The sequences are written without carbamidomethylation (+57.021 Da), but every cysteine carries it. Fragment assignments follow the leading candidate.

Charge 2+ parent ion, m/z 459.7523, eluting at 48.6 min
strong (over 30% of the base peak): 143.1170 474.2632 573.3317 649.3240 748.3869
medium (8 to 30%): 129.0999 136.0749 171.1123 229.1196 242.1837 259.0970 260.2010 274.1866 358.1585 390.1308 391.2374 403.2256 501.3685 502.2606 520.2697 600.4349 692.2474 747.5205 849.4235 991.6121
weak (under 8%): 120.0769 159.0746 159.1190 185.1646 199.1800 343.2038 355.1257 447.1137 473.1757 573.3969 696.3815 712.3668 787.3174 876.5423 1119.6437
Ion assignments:
m/z 260.2010: y2 +LK
m/z 391.2374: y3 +M
m/z 520.2697: y4 +E
m/z 649.3240: y5 +E
m/z 748.3869: y6 +V
m/z 171.1123: b2 +GL
m/z 502.2606: y4-H2O
m/z 143.1170: a2
m/z 242.1837: a3
m/z 229.1196: internal-VE
m/z 358.1585: internal-VEE
m/z 390.1308: internal-EEM
ID: GLVEEMLK
Reliability: 0.99
Modifications: none
Mass error: +0.9 ppm
Bond coverage: 5 of 7
Organism: Cyprinus carpio
Order not fixed by the main ion series: G1-L2, L7-K8

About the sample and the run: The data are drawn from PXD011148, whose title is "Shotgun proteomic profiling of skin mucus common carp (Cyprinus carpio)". The sample under study is from Cyprinus carpio. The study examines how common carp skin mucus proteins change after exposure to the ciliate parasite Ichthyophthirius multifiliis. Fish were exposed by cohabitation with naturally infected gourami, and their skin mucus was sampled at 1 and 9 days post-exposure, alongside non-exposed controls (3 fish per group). Experimental condition: material: skin mucus; treatment: non-exposed control; group: non-exposed control. The proteins were cleaved with trypsin. The instrument was TripleTOF 5600.